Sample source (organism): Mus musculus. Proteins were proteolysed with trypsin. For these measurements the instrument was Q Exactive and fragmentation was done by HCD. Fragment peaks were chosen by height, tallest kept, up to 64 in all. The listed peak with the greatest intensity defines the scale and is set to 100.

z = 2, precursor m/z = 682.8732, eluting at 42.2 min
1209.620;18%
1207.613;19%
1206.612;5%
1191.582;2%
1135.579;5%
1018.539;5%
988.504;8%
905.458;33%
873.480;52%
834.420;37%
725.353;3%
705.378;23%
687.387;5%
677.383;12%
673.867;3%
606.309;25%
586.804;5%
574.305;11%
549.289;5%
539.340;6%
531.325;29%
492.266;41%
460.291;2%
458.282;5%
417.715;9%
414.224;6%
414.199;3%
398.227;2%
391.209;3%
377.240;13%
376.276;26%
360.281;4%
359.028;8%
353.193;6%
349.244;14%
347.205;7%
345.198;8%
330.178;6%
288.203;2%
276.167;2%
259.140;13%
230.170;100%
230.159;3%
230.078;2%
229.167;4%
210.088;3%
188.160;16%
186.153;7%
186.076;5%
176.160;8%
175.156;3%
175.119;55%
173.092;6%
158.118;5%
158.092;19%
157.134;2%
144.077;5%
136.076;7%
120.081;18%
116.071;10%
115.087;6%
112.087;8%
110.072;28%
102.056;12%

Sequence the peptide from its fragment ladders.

Neutral precursor mass: 1363.732 Da, from m/z 682.8732 at charge 2+.

Starting from water plus a proton (19.018), the y series reads from the C-terminus:
y1 175.119: +156.101 = R
y2 276.167: +101.048 = T
y3 347.205: +71.038 = A
y4 460.291: +113.086 = L/I
y5 531.325: +71.034 = A
y? 873.480: +342.155 = a gap, not read here
y? 988.504: +115.024 = D
Intact peptide (MH+) less the final y ion: 376.24 = F with the terminal +229.16

Starting from a proton (1.007), the b series reads from the N-terminus:
b1 377.240: +376.233 = F with the terminal +229.16
b2 492.266: +115.026 = D
b3 549.289: +57.023 = G
b4 606.309: +57.020 = G
b5 705.378: +99.069 = V
b6 834.420: +129.042 = E
b7 905.458: +71.038 = A
b8 1018.539: +113.081 = L/I
The last b ion falls 328.19 short of MH+ minus water, which corresponds to a gap, not read here

It matches [+229.1629]-FDGGVEAIATR, which is 1363.730 Da by calculation. The steps do not tell L from I, so the letters chosen there are not shown by the ladders.

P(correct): 99%
What each peak is: 102.056 immonium E, 112.087 immonium R-17, 120.081 immonium F, 158.092 y1-17, 173.092 int(AT), 175.119 y1, 230.078 int(DGG), 230.170 cleaved tag, 259.140 y2-17, 276.167 y2, 330.178 y3-17, 347.205 y3, 349.244 a1, 377.240 b1, 460.291 y4, 492.266 b2, 531.325 y5, 549.289 b3, 606.309 b4, 673.867 prec-18^2+, 677.383 a5, 705.378 b5, 834.420 b6, 873.480 y9, 905.458 b7, 988.504 y10, 1018.539 b8